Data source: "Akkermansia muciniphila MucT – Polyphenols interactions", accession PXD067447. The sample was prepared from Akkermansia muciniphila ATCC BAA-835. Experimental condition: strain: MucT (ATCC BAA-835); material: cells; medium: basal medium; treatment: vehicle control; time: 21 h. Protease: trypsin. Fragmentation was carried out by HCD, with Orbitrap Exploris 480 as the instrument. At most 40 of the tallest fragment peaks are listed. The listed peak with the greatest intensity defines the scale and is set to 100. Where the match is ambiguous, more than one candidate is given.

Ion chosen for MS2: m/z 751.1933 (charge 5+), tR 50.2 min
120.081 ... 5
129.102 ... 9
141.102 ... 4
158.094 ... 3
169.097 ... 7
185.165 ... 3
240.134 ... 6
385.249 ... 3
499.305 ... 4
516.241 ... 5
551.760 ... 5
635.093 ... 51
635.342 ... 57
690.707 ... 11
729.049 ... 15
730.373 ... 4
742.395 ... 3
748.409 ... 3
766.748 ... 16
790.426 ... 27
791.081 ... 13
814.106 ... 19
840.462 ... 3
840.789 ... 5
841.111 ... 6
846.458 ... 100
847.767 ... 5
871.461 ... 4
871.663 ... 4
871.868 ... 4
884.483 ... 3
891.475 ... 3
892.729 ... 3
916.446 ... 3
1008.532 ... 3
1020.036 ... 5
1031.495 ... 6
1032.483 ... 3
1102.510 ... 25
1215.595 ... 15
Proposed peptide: NAFLHFWDALPAALDSSLEEIEREGRPKKQQR
Confidence in the match: 90%
Mods: none
Matched intensity: 58%
Backbone bonds with an ion: 11 of 31
Protein's organism: Akkermansia muciniphila
Measured neutral mass: 3750.930 Da
Labelled peaks: F immonium at 120.081, PA-CO internal at 141.102, a(2) at 158.094, PA internal at 169.097, PAA internal at 240.134, y(8)(2+) at 499.305, b(8)(2+) at 516.241, b(9)(2+) at 551.760, y(17)(3+) at 690.707, y(18)(3+) at 729.049, b(6) at 730.373, y(19)(3+) at 766.748, y(20)(3+) at 790.426, y(21)(3+) at 814.106, y(22)(3+) at 846.458, b(7) at 916.446, b(9) at 1102.510, b(10) at 1215.595